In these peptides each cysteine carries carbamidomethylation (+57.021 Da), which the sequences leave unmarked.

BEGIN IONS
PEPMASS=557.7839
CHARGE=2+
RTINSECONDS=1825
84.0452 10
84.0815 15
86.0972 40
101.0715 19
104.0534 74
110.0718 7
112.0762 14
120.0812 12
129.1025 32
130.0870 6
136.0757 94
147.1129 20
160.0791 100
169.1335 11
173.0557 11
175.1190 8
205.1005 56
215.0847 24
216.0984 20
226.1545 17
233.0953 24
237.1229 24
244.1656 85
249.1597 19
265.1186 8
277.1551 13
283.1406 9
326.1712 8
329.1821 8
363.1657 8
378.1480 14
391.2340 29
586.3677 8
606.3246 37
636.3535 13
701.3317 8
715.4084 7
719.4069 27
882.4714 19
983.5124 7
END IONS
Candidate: MTYLSQFPK (confidence 0.99)
Modifications: none | Molecular formula: C52H79N11O14S | Intensity explained: 79% | Backbone bonds with an ion: 7 of 8 | Order not shown by the fragments: S5-Q6
Peak identities:
imm(Q-NH3): 84.0452
imm(K-NH3): 84.0815
imm(L/I): 86.0972
imm(Q): 101.0715
imm(M): 104.0534
imm(F): 120.0812
y1-H2O: 129.1025
y1-NH3: 130.0870
imm(Y): 136.0757
y1: 147.1129
a2: 205.1005
b2-H2O: 215.0847
int. SQ: 216.0984
y2-H2O: 226.1545
b2: 233.0953
int. TY-CO: 237.1229
y2: 244.1656
int. YL-CO: 249.1597
int. TY: 265.1186
int. YL: 277.1551
int. LSQ: 329.1821
int. SQF: 363.1657
b3-H2O: 378.1480
y3: 391.2340
y5: 606.3246
y6: 719.4069
y7: 882.4714
y8: 983.5124

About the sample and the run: Species of origin: Homo sapiens. The sample: material: lung tissue; clinical group: lung squamous cell carcinoma tumor; method: label-free LC-MS/MS, Q Exactive, basic reversed-phase fractionation; fraction: bRPLC fraction 01. Precursors were fragmented using HCD.